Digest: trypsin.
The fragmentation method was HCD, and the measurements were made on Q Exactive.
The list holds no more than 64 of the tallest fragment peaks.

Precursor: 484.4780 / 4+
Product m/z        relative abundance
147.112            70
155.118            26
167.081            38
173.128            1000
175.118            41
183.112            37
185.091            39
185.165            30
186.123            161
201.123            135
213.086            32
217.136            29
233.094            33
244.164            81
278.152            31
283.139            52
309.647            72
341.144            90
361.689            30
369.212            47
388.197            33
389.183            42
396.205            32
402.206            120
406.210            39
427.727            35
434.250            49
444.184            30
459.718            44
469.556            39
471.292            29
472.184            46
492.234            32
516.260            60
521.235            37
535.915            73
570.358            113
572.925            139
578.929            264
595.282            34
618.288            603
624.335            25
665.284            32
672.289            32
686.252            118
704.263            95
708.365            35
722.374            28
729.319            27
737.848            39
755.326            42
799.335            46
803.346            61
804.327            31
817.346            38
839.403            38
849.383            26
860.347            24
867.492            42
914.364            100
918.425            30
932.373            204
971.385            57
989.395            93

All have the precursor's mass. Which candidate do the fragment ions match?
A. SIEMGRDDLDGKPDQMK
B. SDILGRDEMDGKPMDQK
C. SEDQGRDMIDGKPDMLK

Answer: A (SIEMGRDDLDGKPDQMK). Totals of matched b and y ions: 15 for A, 7 for B and 1 for C.

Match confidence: confident
Peak labels:
* 147.112 = y1
* 173.128 = a2
* 183.112 = b2-H2O
* 185.091 = int PD-CO
* 186.123 = int GK
* 201.123 = b2
* 213.086 = int PD
* 278.152 = y2
* 309.647 = y5²⁺
* 341.144 = int PDQ
* 388.197 = y3-H2O
* 389.183 = y3-NH3
* 402.206 = y7²⁺
* 406.210 = y3
* 444.184 = b8-NH3²⁺
* 459.718 = y8²⁺
* 472.184 = int PDQM
* 492.234 = y13³⁺
* 516.260 = y9²⁺
* 521.235 = y4
* 535.915 = y14³⁺
* 578.929 = y15³⁺
* 618.288 = y5
* 737.848 = y13²⁺
* 918.425 = y8